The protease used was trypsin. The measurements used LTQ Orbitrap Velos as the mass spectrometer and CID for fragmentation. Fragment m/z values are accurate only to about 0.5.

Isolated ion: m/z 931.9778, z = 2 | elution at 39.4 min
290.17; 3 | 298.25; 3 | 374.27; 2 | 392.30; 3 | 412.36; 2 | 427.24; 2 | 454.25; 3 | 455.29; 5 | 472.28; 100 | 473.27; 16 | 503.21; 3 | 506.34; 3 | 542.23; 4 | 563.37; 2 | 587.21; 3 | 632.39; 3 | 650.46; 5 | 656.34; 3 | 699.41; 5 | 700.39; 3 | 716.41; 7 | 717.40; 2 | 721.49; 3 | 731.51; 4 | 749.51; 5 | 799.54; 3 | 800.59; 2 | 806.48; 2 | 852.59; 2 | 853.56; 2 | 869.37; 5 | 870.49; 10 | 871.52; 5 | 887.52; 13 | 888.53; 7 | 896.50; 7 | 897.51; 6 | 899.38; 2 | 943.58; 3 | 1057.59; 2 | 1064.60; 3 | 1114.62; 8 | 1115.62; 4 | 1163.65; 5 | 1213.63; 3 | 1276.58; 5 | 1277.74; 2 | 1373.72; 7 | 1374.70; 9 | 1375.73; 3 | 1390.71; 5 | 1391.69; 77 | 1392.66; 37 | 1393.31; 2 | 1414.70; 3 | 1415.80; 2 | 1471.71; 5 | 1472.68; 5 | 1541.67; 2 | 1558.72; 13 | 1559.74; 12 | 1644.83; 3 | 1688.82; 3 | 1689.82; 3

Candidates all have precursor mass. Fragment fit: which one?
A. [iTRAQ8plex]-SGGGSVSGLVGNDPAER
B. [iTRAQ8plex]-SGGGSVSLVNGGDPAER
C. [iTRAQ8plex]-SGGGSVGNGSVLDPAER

C, i.e. [iTRAQ8plex]-SGGGSVGNGSVLDPAER. The number of matched b and y ions is 15 for A, 15 for B and 22 for C.

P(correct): 99%
Fragment ions: 392.30 -> b(1), 454.25 -> y(4)-H2O, 455.29 -> y(4)-NH3, 472.28 -> y(4), 473.27 -> y(4) M+1, 506.34 -> b(3), 563.37 -> b(4), 587.21 -> y(5), 632.39 -> b(5)-H2O, 650.46 -> b(5), 700.39 -> y(6), 721.49 -> a(6), 731.51 -> b(6)-H2O, 749.51 -> b(6), 799.54 -> y(7), 806.48 -> b(7), 869.37 -> y(8)-NH3, 943.58 -> y(9), 1057.59 -> y(10), 1064.60 -> b(10), 1114.62 -> y(11), 1115.62 -> y(11) M+1, 1163.65 -> b(11), 1213.63 -> y(12), 1276.58 -> b(12), 1277.74 -> b(12) M+1, 1373.72 -> b(13)-H2O, 1374.70 -> b(13)-NH3, 1375.73 -> b(13)-NH3 M+1, 1391.69 -> b(13), 1392.66 -> b(13) M+1, 1414.70 -> y(15), 1415.80 -> y(15) M+1, 1688.82 -> b(16), 1689.82 -> b(16) M+1